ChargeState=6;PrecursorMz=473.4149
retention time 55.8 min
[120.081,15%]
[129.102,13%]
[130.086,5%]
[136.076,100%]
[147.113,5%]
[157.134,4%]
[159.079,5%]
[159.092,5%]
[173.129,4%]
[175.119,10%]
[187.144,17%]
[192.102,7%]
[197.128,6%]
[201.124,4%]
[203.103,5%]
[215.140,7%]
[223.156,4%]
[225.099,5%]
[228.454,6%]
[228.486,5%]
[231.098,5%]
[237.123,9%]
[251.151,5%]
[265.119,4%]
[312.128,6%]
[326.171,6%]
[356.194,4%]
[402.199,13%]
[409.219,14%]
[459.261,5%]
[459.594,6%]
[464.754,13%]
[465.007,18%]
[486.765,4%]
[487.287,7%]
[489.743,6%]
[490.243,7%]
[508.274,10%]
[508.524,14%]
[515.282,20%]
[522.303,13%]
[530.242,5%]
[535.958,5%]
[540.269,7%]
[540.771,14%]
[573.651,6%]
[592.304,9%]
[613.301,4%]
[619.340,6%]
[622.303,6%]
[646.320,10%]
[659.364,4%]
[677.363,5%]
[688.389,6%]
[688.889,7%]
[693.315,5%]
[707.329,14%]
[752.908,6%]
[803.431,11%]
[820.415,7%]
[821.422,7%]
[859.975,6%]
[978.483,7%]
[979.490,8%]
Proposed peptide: LTEADYLSSHLTEGPHRVVAHLYAR (firm, 99%)
Mass error: -0.2 ppm
Matched intensity: 50%
Bond coverage: 13 of 24
Organism: Homo sapiens
Observed mass: 2834.446 Da
Residues whose order the peaks leave open: L1-T2, E3-D5, G14-A20, Y23-A24
Marked peaks: 136.076 [imm Y], 187.144 [a2], 409.219 [y3], 522.303 [y4], 803.431 [y14^2], 175.119 [y1], 688.889 [y12^2 M+1], 215.140 [b2], 688.389 [y12^2], 752.908 [y13^2], 573.651 [y15^3], 197.128 [b2-18], 859.975 [y15^2], 312.128 [internal-SSH], 459.594 [y12^3 M+1], 619.340 [y16^3], 326.171 [b3-18], 530.242 [b5], 677.363 [y18^3], 231.098 [internal-TE], 693.315 [b6], 535.958 [y14^3], 459.261 [y12^3], 225.099 [internal-SH], 203.103 [internal-TE-28], 251.151 [internal-HL], 201.124 [internal-LS], 659.364 [y5], 223.156 [internal-HL-28], 173.129 [internal-LS-28]
Apparently also in the isolation window: KGTDIMYTGTLDCWRK, charge 4, m/z 472.73; its peaks: 147.113 [y1], 402.199 [b4], 515.282 [b5], 592.304 [y4], 646.320 [b6], 707.329 [y5], 820.415 [y6], 978.483 [y8]

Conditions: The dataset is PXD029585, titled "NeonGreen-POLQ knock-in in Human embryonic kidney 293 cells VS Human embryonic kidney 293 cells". The sample is from Homo sapiens. Conditions of this sample: strain: HEK-293T; material: nuclear extract; extract: mNeonGreen-Trap immunoprecipitation. Peptides were produced with trypsin as the protease. Instrument used: Orbitrap Exploris 480. Fragmentation used: HCD.